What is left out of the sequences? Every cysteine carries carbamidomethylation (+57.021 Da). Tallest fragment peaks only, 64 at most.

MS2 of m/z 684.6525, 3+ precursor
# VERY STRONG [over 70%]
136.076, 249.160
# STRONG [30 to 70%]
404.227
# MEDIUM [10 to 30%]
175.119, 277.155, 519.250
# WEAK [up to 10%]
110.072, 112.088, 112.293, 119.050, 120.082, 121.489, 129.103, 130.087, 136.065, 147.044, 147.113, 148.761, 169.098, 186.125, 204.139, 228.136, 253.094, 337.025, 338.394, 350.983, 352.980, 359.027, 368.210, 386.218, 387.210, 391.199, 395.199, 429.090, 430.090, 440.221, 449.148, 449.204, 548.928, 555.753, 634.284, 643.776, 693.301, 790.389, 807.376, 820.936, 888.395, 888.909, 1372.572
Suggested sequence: YLYLNVHDEDRDDQTR, probability 99%
Modified residues: none | Formula: C87H130N26O32 | Backbone bonds with an ion: 10 of 15 | Protein's organism: Homo sapiens | Order not shown by the fragments: Y1-L2, L4-N5, H7-D10
Identified fragments:
110.072 → imm(H)
112.088 → imm(R-NH3)
136.076 → imm(Y)
175.119 → y1+
228.136 → int(LN)
249.160 → a2+
253.094 → int(HD)
277.155 → b2+
386.218 → y3-H2O+
391.199 → int(YLN)
404.227 → y3+
440.221 → b3+
519.250 → y4+
634.284 → y5+
643.776 → y10++
693.301 → y11++
790.389 → y6+
888.395 → y14++
888.909 → b14++

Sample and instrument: The sample under study is from Homo sapiens. These are HCD spectra.